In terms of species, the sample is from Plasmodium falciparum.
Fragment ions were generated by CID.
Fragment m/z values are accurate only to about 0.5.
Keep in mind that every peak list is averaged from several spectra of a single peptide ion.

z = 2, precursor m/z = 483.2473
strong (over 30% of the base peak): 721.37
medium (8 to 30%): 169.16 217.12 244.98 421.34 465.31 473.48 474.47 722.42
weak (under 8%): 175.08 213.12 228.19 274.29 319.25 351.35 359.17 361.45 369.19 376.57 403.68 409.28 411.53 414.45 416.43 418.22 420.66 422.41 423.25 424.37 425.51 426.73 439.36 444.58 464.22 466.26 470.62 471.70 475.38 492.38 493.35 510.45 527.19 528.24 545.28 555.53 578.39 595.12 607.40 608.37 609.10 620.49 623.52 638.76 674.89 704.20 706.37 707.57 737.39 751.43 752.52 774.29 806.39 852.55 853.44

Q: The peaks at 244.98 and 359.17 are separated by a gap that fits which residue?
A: It works out to 114.19, which fits asparagine (N) (residue mass 114.04).

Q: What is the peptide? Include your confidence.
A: LMNDAFVR (prob. 99%)

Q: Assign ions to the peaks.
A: 721.37 -> y6; 722.42 -> y6 isotope; 244.98 -> b2; 217.12 -> a2; 421.34 -> y3; 607.40 -> y5; 492.38 -> y4; 274.29 -> y2; 852.55 -> y7; 528.24 -> b5-NH3; 359.17 -> b3; 774.29 -> b7-NH3; 422.41 -> y3 isotope; 493.35 -> y4 isotope; 853.44 -> y7 isotope; 608.37 -> y5 isotope